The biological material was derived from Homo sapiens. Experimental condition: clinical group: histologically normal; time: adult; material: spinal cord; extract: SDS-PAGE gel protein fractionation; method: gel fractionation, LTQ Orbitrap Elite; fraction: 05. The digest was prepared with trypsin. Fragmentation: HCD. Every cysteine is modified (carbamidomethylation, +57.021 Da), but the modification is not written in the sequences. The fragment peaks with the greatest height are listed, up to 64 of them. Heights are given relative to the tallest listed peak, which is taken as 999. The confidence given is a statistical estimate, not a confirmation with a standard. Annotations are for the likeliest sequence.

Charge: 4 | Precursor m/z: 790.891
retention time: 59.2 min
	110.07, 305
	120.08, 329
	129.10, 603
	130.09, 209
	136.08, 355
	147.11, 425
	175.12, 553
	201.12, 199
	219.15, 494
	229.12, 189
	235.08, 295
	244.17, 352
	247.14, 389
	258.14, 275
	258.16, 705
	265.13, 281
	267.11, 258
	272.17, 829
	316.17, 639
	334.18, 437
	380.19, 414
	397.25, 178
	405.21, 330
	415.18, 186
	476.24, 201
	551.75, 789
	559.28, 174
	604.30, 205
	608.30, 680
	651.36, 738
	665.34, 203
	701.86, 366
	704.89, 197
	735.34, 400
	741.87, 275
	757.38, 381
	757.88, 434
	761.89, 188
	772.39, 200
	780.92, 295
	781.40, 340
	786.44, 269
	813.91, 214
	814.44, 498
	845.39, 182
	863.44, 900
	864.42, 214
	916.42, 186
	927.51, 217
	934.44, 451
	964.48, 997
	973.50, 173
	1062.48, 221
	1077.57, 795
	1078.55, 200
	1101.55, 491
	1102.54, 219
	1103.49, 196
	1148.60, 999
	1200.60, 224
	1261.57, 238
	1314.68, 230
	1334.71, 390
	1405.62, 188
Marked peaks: 175.12 y1 +R, 405.21 y3 +ET, 476.24 y4 +A, 604.30 y5 +Q, 735.34 y6 +M, 934.44 y8 +AQ, 1062.48 y9 +Q, 1261.57 y12 +GAA, 559.28 b4, 916.42 b7 +EEV, 551.75 b9++ +GE, 608.30 b10++ +L, 757.38 b13++ +LGQ, 813.91 b14++ +I, 258.16 y2-H2O, 845.39 y7-H2O, 964.48 y19-NH3++, 415.18 EEVG internal, 110.07 imm(H), 757.88 b13++ isotope
Proposed sequence: RHHQEEVGELLGQIQGSGAAQAQMQAETR isolated at M+1
Probability correct: 0.90
Modifications: none
Theoretical neutral mass: 3158.5276 Da
Bonds covered: 14 of 28
Source protein: Neurofilament heavy polypeptide (NEFH, P12036)
Residues: 232-260
Taxon: Homo sapiens
Neutral mass: 3159.535 Da (M+1 peak)